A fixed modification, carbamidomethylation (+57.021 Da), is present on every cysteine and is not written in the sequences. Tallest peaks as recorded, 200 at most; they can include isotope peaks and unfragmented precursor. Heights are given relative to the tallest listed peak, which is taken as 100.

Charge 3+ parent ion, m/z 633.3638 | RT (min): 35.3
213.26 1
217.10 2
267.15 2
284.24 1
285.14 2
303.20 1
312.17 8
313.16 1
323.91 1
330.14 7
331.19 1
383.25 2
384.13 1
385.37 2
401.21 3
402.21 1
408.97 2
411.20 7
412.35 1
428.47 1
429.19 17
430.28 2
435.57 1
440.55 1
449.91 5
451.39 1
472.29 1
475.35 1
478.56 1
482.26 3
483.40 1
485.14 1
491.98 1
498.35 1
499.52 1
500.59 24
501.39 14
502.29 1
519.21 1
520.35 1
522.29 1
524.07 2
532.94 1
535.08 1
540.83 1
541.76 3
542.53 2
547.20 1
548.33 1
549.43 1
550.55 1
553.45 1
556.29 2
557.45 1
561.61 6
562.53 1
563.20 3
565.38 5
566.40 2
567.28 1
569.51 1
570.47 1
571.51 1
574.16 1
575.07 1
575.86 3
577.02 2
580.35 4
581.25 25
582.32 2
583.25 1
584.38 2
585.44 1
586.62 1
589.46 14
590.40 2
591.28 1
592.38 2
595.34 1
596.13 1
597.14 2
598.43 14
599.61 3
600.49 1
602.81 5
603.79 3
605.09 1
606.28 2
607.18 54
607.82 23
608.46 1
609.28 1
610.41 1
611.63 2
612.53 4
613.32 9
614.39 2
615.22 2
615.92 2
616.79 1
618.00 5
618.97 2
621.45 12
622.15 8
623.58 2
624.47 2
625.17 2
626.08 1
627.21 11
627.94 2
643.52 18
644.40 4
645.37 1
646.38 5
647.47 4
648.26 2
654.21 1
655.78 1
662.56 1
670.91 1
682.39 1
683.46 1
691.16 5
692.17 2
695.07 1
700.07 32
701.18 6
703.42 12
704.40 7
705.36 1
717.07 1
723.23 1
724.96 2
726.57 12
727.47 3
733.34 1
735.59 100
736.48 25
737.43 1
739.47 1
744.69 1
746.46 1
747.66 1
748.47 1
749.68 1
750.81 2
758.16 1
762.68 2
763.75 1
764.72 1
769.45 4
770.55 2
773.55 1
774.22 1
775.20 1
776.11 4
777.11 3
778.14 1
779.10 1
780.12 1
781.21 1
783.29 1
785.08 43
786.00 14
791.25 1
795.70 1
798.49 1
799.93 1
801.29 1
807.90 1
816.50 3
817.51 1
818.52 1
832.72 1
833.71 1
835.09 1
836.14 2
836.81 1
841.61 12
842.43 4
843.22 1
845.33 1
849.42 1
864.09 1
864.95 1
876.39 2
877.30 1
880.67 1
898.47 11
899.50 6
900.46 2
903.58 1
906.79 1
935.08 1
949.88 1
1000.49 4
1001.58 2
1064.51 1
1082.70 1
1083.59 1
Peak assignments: 646.38 [y6], 703.42 [y7 +G], 816.50 [y8 +L], 1000.49 [y10 +PS], 500.59 [y10^2], 565.38 [y11^2 +E], 643.52 [y12^2 +R], 700.07 [y13^2 +L], 735.59 [y14^2 +A], 785.08 [y15^2 +V], 841.61 [y16^2 +L], 330.14 [b3 +N(+0.98)TL], 429.19 [b4 +V], 613.32 [b6 +AL], 769.45 [b7 +R], 898.47 [b8 +E], 541.76 [b10^2 +PS], 598.43 [b11^2 +L], 726.57 [y14-H2O^2], 312.17 [b3-H2O], 411.20 [b4-H2O], 482.26 [b5-H2O], 589.46 [b11-H2O^2], 401.21 [a4], 412.35 [b4-H2O isotope], 430.28 [b4 isotope], 483.40 [b5-H2O isotope], 614.39 [b6 isotope], 704.40 [y7 isotope], 770.55 [b7 isotope], 817.51 [y8 isotope], 899.50 [b8 isotope], 1001.58 [y10 isotope]
Call: N(+0.98)TLVALREPSLGPVFGVK (high)
Mods: deamidation on N1
Calculated monoisotopic mass: 1897.0673 Da
Source protein: Formate--tetrahydrofolate ligase (fhs, A0AAC9QSG9)
Species: Eubacterium limosum

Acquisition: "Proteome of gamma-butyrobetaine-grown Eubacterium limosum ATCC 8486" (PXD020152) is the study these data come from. Source organism: Eubacterium limosum. Recorded for this sample: strain: ATCC 8486; genome: CP019962.1; material: cells; treatment: gamma-butyrobetaine as growth substrate; dose: 50 mM; medium: defined anaerobic low salt medium. Protease used: trypsin. Measurements were performed with Orbitrap Fusion as the instrument. Fragment tolerance: 0.5 m/z.